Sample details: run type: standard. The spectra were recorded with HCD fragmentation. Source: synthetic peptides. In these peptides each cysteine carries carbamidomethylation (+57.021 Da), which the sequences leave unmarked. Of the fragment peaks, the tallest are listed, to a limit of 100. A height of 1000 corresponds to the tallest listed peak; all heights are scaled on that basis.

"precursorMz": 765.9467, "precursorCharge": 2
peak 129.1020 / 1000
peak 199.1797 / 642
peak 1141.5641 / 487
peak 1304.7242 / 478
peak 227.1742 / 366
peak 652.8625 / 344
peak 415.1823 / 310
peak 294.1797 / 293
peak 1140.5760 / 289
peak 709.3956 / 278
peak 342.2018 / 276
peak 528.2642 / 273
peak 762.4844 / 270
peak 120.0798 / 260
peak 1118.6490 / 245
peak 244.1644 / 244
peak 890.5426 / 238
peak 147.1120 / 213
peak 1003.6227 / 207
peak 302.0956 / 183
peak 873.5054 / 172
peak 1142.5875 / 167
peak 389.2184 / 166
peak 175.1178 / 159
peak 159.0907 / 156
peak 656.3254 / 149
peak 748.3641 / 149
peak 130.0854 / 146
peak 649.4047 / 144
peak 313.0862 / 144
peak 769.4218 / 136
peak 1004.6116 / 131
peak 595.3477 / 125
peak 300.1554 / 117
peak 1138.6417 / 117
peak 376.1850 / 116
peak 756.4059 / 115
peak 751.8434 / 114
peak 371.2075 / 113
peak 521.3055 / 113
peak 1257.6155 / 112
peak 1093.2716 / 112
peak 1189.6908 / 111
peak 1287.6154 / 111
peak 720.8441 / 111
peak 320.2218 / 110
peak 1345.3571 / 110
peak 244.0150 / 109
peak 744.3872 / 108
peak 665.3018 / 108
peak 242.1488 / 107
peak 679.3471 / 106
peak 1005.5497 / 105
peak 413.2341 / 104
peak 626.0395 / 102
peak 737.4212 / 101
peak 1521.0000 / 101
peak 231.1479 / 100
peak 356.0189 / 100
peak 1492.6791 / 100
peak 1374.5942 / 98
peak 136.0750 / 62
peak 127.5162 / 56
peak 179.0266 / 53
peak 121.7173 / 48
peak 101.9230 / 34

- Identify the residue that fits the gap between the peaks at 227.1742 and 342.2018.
  The separation is 115.0276, consistent with aspartate (D) at residue mass 115.0269.

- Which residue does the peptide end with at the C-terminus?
  The residue is lysine (K).

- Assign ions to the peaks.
  147.1120 is y1; 294.1797 is y2; 521.3055 is y4; 649.4047 is y5; 762.4844 is y6; 890.5426 is y7; 1003.6227 is y8; 1118.6490 is y9; 1189.6908 is y10; 595.3477 is y10++; 1304.7242 is y11; 652.8625 is y11++; 709.3956 is y12++; 227.1742 is b2; 342.2018 is b3; 413.2341 is b4; 528.2642 is b5; 1138.6417 is b10; 129.1020 is y1-H2O; 130.0854 is y1-NH3; 873.5054 is y7-NH3; 199.1797 is a2; 242.1488 is internal IQ; 300.1554 is internal LDA; 302.0956 is internal DAD; 415.1823 is internal LDAD; 120.0798 is immonium F

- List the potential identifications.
  ILDADIQLKQVFK, 0.99